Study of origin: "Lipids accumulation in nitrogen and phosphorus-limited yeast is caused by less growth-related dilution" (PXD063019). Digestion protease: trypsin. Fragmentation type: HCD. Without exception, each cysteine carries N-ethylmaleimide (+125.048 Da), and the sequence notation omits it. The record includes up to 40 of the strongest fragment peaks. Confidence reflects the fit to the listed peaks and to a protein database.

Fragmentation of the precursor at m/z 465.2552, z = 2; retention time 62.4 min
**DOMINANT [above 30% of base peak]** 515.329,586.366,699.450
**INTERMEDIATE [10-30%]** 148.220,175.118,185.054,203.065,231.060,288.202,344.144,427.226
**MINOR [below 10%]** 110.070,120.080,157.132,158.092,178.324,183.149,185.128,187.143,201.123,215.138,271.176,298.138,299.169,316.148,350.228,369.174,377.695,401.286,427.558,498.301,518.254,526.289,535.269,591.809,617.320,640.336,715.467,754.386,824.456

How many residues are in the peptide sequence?
It contains 8 residues.

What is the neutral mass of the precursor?
928.496 Da; that is (m/z − 1.00728) times 2.

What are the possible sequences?
DDLANILR (prob. 99%)

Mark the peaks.
157.13  int(LA-CO)
158.09  y1-NH3
175.12  y1
185.13  int(LA)
203.07  a2
231.06  b2
271.18  y2-NH3
288.20  y2
299.17  int(LAN)
316.15  a3
344.14  b3
350.23  y6^2+
401.29  y3
498.30  y4-NH3
515.33  y4
586.37  y5
699.45  y6

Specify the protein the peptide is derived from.
RHTO0S03e04742g1_1 (RHTO0S_03e04742g, A0A061ATU8, Rhodotorula toruloides), residues 197 to 204; the same sequence is also encoded elsewhere (other genes: 3).